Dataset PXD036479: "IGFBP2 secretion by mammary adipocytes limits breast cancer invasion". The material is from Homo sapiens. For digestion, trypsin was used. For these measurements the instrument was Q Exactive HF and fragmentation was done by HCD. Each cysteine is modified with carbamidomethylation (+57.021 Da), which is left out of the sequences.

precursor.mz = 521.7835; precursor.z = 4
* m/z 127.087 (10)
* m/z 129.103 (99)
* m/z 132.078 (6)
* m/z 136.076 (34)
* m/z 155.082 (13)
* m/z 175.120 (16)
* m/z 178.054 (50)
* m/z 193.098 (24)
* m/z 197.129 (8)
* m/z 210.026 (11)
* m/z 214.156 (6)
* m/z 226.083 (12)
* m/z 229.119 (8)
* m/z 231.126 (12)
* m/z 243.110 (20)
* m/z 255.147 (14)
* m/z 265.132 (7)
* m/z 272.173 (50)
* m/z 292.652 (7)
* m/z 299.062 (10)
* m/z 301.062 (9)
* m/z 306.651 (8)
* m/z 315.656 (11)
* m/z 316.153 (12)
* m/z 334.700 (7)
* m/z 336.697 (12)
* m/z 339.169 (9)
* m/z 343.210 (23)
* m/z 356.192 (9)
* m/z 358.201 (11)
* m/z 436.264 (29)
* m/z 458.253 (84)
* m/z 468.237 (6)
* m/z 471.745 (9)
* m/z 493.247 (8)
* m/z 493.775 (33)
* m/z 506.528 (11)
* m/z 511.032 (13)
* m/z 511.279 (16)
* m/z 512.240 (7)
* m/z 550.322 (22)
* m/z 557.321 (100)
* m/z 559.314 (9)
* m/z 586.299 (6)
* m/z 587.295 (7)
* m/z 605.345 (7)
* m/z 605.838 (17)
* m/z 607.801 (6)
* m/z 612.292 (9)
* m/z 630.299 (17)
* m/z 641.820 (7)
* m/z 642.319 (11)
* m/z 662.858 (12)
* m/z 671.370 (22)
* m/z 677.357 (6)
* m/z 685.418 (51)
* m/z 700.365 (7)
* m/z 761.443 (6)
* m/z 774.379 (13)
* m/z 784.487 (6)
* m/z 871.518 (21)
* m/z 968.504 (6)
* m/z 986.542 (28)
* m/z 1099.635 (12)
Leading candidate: (carb)-GYKHTLNQIDSVKVWPR
Conf.: 0.85
Mods: carbamylation on the N-terminus
Chemical formula: C94H146N28O26
Theoretical neutral mass: 2083.0963 Da
Share of listed intensity explained: 62%
Bonds covered: 12 of 16
Protein match: Alpha-2-HS-glycoprotein (AHSG, P12763)
Location: 55-71
Taxon: Bos taurus
Residues the ladder does not order: G1-H4, N7-Q8
Marked peaks: y1 (175.120); y2 (272.173); y3 (458.253); y4 (557.321); y5 (685.418); y5 2+ (343.210); y6 (784.487); y7 (871.518); y7 2+ (436.264); y8 (986.542); y8 2+ (493.775); y9 (1099.635); y9 2+ (550.322); y11 2+ (671.370); b4 2+ (265.132); b5 (630.299); b5 2+ (315.656); b8 2+ (493.247); b12 2+ (700.365); y2-NH3 (255.147); y5-NH3 2+ (334.700); y10-H2O 2+ (605.345); y10-NH3 2+ (605.838); y11-NH3 2+ (662.858); b5-H2O (612.292); b5-H2O 2+ (306.651); b11-H2O 2+ (641.820); ID internal (229.119); NQ internal (243.110); IDS internal (316.153); LNQ internal (356.192); imm Y (136.076)